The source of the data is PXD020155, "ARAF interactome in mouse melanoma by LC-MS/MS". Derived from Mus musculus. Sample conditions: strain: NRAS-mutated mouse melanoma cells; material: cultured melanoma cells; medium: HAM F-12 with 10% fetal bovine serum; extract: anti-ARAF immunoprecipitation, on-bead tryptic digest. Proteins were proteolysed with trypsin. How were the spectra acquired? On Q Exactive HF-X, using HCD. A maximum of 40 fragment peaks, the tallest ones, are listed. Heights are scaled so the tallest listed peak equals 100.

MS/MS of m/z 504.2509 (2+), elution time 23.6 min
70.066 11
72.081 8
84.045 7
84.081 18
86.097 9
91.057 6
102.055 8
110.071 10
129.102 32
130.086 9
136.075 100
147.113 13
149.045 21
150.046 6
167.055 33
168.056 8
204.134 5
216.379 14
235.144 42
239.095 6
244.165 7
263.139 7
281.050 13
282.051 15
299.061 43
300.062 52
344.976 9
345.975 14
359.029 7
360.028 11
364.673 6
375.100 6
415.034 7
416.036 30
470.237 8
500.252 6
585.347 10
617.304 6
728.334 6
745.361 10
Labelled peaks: 147.113 [y1 +K] | 204.134 [y2 +G] | 470.237 [y4 +HE] | 617.304 [y5 +F] | 745.361 [y6 +Q] | 263.139 [b2 +YV] | 129.102 [y1-H2O] | 130.086 [y1-NH3] | 728.334 [y6-NH3] | 364.673 [y6-NH3++] | 235.144 [a2] | 72.081 [V immonium] | 84.045 [E-H2O immonium] | 84.081 [K-NH3 immonium] | 102.055 [E immonium] | 110.071 [H immonium] | 136.075 [Y immonium]
Best candidate: YVQFHEGK
Reliability: 99%
Modified residues: none; Precursor mass error: +0.0 ppm; Explained intensity: 46%; Measured neutral mass: 1006.487 Da; Order taken from the database: Y1-V2, H5-E6